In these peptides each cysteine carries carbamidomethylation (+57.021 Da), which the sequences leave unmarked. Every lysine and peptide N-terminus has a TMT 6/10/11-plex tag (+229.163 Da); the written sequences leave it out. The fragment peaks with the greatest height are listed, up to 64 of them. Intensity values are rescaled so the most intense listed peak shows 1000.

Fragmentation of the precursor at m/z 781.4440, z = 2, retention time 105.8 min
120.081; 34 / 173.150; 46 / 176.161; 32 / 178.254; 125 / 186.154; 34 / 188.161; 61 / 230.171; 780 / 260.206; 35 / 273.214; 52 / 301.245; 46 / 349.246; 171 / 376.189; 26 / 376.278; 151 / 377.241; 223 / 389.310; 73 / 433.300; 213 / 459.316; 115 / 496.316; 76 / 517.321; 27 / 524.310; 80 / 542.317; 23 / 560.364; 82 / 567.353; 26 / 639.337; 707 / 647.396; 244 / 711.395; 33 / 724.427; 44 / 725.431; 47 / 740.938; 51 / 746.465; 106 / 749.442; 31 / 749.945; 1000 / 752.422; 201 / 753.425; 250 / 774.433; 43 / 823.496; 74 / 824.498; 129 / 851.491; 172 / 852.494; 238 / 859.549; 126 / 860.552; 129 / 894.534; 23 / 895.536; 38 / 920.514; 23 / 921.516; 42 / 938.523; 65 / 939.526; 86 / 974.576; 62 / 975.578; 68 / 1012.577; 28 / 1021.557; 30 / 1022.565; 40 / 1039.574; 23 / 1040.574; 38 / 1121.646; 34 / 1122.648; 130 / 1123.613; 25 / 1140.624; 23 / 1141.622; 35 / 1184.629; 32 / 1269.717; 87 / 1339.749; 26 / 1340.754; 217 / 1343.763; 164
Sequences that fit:
  FFDLVSTM(+15.99)K	99%
Calculated mass: 1560.8627 Da; Error: +6.8 ppm; Share of listed intensity explained: 52%; Backbone bonds with an ion: 8 of 8; Measured neutral mass: 1560.873 Da
Fragment annotation:
ion	m/z
imm(F)	120.081
tag ion	230.171
a1	349.246
FDL internal	376.189
y1	376.278
b1	377.241
y2-CH4SO	459.316
a2	496.316
b2	524.310
y3-CH4SO	560.364
b3	639.337
y4-CH4SO	647.396
y4	711.395
a4	724.427
y5-CH4SO	746.465
prec-CH4SO^2+	749.442
b4	752.422
a5	823.496
b5	851.491
y6-CH4SO	859.549
y6-CH4SO 13C	860.552
b6-H2O	920.514
b6	938.523
y7-CH4SO	974.576
y7-CH4SO 13C	975.578
b7-H2O	1021.557
b7	1039.574
y8-CH4SO	1121.646

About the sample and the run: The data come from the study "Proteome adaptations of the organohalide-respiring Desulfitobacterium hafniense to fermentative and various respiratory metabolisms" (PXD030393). Origin (species): Desulfitobacterium hafniense DCB-2. Experimental condition: strain: DCB-2; material: cells; extract: OFF-Gel peptide fraction; fraction: 07. Protease for the digest: trypsin. Fragment spectra were generated by HCD and measured on Orbitrap Fusion Lumos.